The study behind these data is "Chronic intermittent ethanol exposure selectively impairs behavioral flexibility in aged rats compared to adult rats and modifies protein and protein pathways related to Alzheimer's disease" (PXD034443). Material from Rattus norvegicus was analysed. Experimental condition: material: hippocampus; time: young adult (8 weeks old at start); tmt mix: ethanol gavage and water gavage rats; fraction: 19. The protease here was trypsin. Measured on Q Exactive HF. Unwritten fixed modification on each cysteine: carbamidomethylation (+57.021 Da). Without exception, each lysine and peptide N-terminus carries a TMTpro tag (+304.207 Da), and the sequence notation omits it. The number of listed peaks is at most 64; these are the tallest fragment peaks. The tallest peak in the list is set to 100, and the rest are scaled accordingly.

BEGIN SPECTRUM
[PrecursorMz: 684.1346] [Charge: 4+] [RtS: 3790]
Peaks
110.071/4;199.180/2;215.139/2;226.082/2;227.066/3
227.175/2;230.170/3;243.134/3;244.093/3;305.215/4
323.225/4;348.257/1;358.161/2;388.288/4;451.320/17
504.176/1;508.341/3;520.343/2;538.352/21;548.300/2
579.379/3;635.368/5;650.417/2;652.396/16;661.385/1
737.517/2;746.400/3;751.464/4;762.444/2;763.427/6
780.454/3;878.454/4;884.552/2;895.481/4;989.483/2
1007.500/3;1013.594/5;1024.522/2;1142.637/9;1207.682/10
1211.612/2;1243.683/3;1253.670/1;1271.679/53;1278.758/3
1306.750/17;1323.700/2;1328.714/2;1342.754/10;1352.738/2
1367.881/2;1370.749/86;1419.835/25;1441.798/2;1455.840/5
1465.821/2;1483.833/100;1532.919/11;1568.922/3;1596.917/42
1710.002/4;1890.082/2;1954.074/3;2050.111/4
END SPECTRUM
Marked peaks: 1483.833 = b7, 1370.749 = b6, 1271.679 = b5, 1596.917 = b8, 1419.835 = b7-CH4SO, 538.352 = y2, 451.320 = y1, 1306.750 = b6-CH4SO, 652.396 = y3, 1532.919 = b8-CH4SO, 1207.682 = b5-CH4SO, 1342.754 = a6, 1142.637 = b4, 763.427 = y4-NH3, 1455.840 = a7, 1013.594 = b3, 635.368 = y3-NH3, 895.481 = y5, 305.215 = tag ion, 878.454 = y5-NH3, 1710.002 = b9, 1243.683 = a5, 780.454 = y4, 243.134 = LE internal, 1568.922 = a8, 1007.500 = y6-NH3, 244.093 = DQ internal, 1954.074 = b11, 1024.522 = y6, 199.180 = LL-CO internal, 520.343 = y2-H2O, 227.175 = LL internal, 884.552 = b2, 762.444 = y4-H2O, 358.161 = EEV internal, 1890.082 = b11-CH4SO, 1465.821 = b7-H2O, 737.517 = b1, 1352.738 = b6-H2O, 215.139 = LE-CO internal, 1253.670 = b5-H2O
Top hit: KM[Oxidation]EEEVLLLEDQNSK 99%
Modifications: oxidation on M2
Formula: C100[13C]21H204N22[15N]6O39S
Monoisotopic mass: 2732.5088 Da
Backbone bonds with an ion: 14 of 14
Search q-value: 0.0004
Neutral mass: 2732.509 Da